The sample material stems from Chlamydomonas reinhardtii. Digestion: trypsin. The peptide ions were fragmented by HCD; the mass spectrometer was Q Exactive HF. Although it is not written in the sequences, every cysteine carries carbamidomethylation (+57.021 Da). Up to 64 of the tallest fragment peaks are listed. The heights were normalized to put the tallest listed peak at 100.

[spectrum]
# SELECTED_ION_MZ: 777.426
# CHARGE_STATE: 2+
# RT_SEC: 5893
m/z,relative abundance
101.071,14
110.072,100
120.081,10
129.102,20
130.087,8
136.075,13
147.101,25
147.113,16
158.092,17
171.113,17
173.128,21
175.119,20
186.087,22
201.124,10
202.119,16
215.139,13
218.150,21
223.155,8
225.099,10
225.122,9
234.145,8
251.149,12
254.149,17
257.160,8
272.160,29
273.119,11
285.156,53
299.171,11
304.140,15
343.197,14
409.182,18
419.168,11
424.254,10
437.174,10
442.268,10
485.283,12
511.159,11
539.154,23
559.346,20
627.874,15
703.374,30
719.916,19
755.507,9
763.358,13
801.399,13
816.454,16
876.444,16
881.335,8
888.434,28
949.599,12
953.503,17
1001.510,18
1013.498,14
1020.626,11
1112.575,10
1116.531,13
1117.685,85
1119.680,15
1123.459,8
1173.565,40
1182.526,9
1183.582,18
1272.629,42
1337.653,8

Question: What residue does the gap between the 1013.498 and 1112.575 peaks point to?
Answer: The two peaks differ by 99.077; this matches valine (V), residue mass 99.068.

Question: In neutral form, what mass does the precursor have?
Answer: M = (m/z − 1.00728) × 2 = 1552.837 Da.

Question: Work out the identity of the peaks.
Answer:
147.113 y1 +K
218.150 y2 +A
763.358 y7
876.444 y8 +L
1013.498 y9 +H
1112.575 y10 +V
171.113 b2 +VA
272.160 b3 +T
442.268 b5 +VA
129.102 y1-H2O
130.087 y1-NH3
201.124 y2-NH3
254.149 b3-H2O
424.254 b5-H2O
343.197 int. ATVA
110.072 immonium H

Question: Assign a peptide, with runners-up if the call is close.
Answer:
1. VATVAVHLGMIEDAK (firm)

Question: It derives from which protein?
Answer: Uncharacterized protein (CHLRE_08g362650v5, A0A2K3DGM1), residues 794 to 808; the same sequence is also encoded elsewhere (other genes: 1).

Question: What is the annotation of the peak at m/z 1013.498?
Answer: Peak m/z 1013.498 -> y9: the last 9 residues (HLGMIEDAK), charge 1+.

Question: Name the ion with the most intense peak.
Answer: Assignment for m/z 110.072: immonium H, i.e. the immonium ion of histidine.